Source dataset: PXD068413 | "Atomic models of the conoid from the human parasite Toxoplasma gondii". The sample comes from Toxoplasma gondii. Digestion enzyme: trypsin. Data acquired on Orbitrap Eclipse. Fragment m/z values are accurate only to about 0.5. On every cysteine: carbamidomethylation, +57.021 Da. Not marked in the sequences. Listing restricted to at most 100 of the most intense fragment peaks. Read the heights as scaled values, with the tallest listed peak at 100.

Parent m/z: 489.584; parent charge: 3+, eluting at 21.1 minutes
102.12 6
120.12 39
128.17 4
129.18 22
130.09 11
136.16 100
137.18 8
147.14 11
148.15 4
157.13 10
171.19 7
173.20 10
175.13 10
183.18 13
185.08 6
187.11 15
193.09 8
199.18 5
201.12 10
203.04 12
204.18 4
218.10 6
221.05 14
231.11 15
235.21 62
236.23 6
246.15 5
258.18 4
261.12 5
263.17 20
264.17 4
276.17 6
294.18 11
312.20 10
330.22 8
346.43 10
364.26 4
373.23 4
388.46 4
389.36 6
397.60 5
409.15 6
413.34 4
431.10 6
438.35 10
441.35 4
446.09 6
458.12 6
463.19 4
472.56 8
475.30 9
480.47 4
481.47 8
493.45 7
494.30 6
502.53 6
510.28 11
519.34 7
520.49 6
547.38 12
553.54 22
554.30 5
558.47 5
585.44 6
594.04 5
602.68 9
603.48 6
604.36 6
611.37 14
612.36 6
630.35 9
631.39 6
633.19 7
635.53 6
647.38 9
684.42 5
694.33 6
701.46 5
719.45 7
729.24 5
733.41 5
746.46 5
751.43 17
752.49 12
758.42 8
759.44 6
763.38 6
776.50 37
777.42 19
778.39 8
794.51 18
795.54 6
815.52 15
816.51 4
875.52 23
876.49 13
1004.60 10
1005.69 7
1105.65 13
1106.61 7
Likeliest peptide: VYVTEVGDEEKAK, probability 99%
Chemical formula: C64H103N15O24 | Matched intensity: 40% | Bonds covered: 10 of 12 | Protein match: Apicomplexan specific, related protein (TGME49_223790, S8G5H2) | Protein positions: 689-701 | Organism: Toxoplasma gondii | Order not shown by the fragments: E10-A12
Peaks accounted for: 129.18 y1-H2O+, 136.16 imm. Y, 147.14 y1+, 235.21 a2+, 263.17 b2+, 346.43 b6++ or y3+, 438.35 y8++, 475.30 y4+, 553.54 y10++, 604.36 y5+, 684.42 y12++, 719.45 y6+, 758.42 y7-H2O+, 776.50 y7+, 777.42 y7+ 13C, 875.52 y8+, 876.49 y8+ 13C, 1004.60 y9+, 1005.69 y9+ 13C, 1105.65 y10+, 1106.61 y10+ 13C